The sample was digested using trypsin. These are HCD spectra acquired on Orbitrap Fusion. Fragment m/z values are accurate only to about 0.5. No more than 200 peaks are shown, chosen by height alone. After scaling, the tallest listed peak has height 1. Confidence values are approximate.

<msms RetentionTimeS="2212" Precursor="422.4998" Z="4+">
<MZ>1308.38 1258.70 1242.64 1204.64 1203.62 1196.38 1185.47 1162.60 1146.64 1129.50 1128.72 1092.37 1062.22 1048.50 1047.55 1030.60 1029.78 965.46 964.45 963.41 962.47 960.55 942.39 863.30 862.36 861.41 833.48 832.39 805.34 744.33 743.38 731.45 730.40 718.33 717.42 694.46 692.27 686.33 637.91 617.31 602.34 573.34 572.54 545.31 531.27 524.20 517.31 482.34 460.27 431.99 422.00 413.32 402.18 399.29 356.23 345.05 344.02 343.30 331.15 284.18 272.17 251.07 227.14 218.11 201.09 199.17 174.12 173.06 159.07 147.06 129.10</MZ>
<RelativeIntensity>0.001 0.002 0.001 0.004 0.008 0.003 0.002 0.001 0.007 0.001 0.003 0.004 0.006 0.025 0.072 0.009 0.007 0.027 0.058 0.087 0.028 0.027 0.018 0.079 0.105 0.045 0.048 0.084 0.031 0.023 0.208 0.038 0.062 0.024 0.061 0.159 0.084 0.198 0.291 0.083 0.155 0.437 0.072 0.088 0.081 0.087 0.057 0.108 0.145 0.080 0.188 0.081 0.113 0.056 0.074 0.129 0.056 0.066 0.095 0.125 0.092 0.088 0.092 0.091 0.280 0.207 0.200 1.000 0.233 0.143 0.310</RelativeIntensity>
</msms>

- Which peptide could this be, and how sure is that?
  VSLIAGVSKDVTDRVK
Confidence in the match: confident, 99%
Alternatives: none

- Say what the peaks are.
  y(1) 147.06 | y(4) 517.31 | y(6) 717.42 | y(7) 832.39 | y(8) 960.55 | y(9) 1047.55 | y(10) 1146.64 | y(10)++ 573.34 | y(11) 1203.62 | y(11)++ 602.34 | y(12)++ 637.91 | y(13)++ 694.46 | b(4) 413.32 | y(1)-H2O 129.10 | a(2) 159.07 | a(3) 272.17 | y(3) or y(11)+++ 402.18 | y(9)++ or y(15)-H2O+++ 524.20 | y(6) isotope 718.33 | y(7) isotope 833.48 | y(9) isotope 1048.50 | y(11) isotope 1204.64

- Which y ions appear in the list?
  y1, y4, y6, y7, y8, y9, y10, y11, y12 and y13.

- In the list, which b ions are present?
  b4.

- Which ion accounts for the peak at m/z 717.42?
  The annotation at m/z 717.42 is y(6), which stands for the last 6 residues (VTDRVK), charge 1+.